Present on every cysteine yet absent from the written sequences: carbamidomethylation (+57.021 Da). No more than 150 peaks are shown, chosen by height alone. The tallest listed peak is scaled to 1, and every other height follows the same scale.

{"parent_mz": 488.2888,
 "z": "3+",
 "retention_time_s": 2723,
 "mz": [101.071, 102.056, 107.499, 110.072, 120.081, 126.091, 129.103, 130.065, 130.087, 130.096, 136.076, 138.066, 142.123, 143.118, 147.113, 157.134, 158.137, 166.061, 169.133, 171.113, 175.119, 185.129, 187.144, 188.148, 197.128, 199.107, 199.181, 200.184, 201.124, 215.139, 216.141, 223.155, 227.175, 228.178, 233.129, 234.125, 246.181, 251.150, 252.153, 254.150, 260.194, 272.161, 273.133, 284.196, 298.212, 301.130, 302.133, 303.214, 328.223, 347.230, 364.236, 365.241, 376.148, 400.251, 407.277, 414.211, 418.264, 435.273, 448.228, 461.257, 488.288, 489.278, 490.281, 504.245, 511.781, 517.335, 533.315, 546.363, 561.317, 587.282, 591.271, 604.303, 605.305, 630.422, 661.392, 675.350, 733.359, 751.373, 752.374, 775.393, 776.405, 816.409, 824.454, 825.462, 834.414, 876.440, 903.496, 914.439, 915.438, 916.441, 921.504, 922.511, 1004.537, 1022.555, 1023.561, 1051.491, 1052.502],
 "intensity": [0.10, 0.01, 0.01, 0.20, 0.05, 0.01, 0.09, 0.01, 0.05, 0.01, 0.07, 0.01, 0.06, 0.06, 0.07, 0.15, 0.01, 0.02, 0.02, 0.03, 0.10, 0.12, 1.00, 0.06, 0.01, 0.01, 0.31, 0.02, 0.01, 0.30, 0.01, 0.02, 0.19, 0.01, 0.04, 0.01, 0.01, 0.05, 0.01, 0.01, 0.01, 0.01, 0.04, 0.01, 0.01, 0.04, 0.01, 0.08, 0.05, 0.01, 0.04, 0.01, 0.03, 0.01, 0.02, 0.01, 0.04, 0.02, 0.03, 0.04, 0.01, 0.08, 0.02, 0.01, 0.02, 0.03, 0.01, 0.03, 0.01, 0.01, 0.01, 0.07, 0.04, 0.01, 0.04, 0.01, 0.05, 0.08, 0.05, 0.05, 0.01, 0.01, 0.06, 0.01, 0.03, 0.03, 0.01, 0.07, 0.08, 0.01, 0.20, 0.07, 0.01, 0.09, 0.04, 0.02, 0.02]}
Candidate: TLIITPYDKSALK, probability 0.99
Modified residues: none
Calculated monoisotopic mass: 1461.8443 Da
Precursor mass error: +0.2 ppm
Bonds covered: 10 of 12
Protein: Ribosome-recycling factor (frr, A0A4Y4B2C8)
Residues: 64-76
Precursor neutral mass: 1461.845 Da
Stretches of unproven order: T1-L2, S10-A11
Interpreted peaks: 187.14 -> a2 | 199.18 -> LI-CO internal | 215.14 -> b2 | 921.50 -> y8 | 227.18 -> LI internal | 129.10 -> y1-H2O | 1022.56 -> y9 | 147.11 -> y1 | 136.08 -> imm Y | 922.51 -> y8 iso1 | 188.15 -> a2 iso1 | 824.45 -> y7 | 130.09 -> y1-NH3 | 328.22 -> b3 | 661.39 -> y6 | 1023.56 -> y9 iso1 | 418.26 -> y4 | 461.26 -> y8++ | 546.36 -> y5 | 171.11 -> TP-CO internal | 376.15 -> PYD internal | 200.18 -> LI-CO internal iso1 | 511.78 -> y9++ | 260.19 -> y2 | 216.14 -> b2 iso1 | 488.29 -> precursor+++ | 504.25 -> PYDK internal | 400.25 -> y4-H2O | 197.13 -> b2-H2O | 903.50 -> y8-H2O | 228.18 -> LI internal iso1 | 199.11 -> TP internal | 272.16 -> SAL internal | 201.12 -> y4-NH3++ | 1004.54 -> y9-H2O | 825.46 -> y7 iso1 | 254.15 -> SAL-H2O internal
Apparently also in the isolation window: IALLHYFDGEKR (3+, m/z 487.93): 175.12 -> y1 | 185.13 -> b2 | 298.21 -> b3 | 303.21 -> y2 | 489.28 -> y4 | 604.30 -> y5 | 751.37 -> y6 | 914.44 -> y7 | 1051.49 -> y8

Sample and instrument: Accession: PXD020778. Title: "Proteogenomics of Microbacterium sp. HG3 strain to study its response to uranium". The sample was prepared from Microbacterium sp. Recorded for this sample: strain: HG3. Cleaved with trypsin. MS instrument: Q Exactive HF.